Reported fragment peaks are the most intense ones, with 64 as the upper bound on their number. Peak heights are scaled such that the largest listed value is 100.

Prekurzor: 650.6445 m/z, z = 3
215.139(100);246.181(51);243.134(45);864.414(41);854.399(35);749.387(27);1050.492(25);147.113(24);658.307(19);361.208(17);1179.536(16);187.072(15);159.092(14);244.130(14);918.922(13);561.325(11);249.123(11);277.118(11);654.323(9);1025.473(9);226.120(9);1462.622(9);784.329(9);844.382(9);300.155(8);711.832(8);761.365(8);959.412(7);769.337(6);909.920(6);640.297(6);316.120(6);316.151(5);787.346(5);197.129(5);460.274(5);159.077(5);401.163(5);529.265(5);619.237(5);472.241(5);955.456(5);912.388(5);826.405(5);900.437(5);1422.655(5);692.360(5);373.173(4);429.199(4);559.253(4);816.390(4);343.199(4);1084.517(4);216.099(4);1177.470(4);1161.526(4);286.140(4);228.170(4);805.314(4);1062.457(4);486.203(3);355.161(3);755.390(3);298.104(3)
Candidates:
#1 LEGEVDKEWN(deam)GMTVDVK	very high, 99%
Modifications: deamidation on N10; Chemical formula: C84H132N20O31S; Mass error: +1.5 ppm; Explained intensity: 76%; Bond coverage: 16 of 16; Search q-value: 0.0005; Protein match: YgiW/YdeI family stress tolerance OB fold protein (GPY51_03035, A0A6L9JID1); Residues: 117-133; Protein's organism: Photorhabdus laumondii; Observed mass: 1948.912 Da; Residues the ladder does not order: none
Annotated peaks: 147.113 -> y1+; 246.181 -> y2+; 361.208 -> y3+; 460.274 -> y4+; 561.325 -> y5+; 692.360 -> y6+; 749.387 -> y7+; 864.414 -> y8+; 1050.492 -> y9+; 1179.536 -> y10+; 654.323 -> y11++; 1422.655 -> y12+; 711.832 -> y12++; 761.365 -> y13++; 854.399 -> y15++; 918.922 -> y16++; 243.134 -> b2+; 300.155 -> b3+; 429.199 -> b4+; 900.437 -> b8+; 228.170 -> y2-H2O+; 343.199 -> y3-H2O+; 1161.526 -> y10-H2O+; 909.920 -> y16-H2O++; 215.139 -> a2+; 159.077 -> internal-EG-CO; 187.072 -> internal-EG; 244.130 -> internal-DK; 286.140 -> internal-GEV; 316.151 -> internal-TVD; 355.161 -> internal-DKE-H2O; 373.173 -> internal-DKE; 401.163 -> internal-GEVD; 472.241 -> internal-EVDK; 559.253 -> internal-DKEW; 159.092 -> Imm-W

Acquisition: Species: Photorhabdus laumondii. Digestion protease: trypsin. MS used: Q Exactive.